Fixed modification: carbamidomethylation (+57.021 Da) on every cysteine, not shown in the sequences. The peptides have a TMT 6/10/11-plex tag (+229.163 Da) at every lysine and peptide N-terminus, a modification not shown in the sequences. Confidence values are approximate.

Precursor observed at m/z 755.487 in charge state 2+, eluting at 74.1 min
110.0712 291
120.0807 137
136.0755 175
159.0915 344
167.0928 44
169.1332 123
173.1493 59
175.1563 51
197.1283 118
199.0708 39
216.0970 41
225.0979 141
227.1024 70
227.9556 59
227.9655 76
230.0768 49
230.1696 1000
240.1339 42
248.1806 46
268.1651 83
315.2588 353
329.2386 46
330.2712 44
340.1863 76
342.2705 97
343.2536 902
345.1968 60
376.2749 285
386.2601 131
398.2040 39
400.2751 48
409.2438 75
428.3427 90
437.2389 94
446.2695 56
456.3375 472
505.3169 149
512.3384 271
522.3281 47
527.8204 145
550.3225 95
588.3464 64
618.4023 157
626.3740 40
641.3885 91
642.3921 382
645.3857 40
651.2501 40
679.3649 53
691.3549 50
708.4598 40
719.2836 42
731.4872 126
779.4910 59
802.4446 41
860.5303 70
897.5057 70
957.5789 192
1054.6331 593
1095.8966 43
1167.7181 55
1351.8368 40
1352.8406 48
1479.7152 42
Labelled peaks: y1 at 376.27; y2 at 505.32; y3 at 618.40; y4 at 731.49; y5 at 860.53; y6 at 957.58; y7 at 1054.63; y7 2+ at 527.82; y8 at 1167.72; b1 at 343.25; b2 at 456.34; b5 at 779.49; a1 at 315.26; a2 at 428.34; int(PE) at 227.10; int(PEI) at 340.19; int(IPPE) at 437.24; int(PPEII) at 550.32; int(PPEIIE) at 679.36; whole tag at 230.17
Peptide matches: {"IIPPEIIEK": 0.99}
Theoretical neutral mass: 1508.9584 Da | Cleavages seen: 8 of 8 | Protein: RNA helicase (Rs1, Q7JQN4) | Position in protein: 530-538 | Observed mass: 1508.959 Da | Order taken from the database: none

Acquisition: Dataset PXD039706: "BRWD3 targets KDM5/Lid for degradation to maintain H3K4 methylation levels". Species sampled: Drosophila melanogaster. The sample: material: embryos; time: 18-24 h after egg laying; extract: anti-HA immunoprecipitation; mixed conditions: BRWD3-HA IP and Oregon-R control IP, 3 replicates each. The digest was prepared with trypsin. Mass spectrometer Orbitrap Fusion, fragmentation HCD.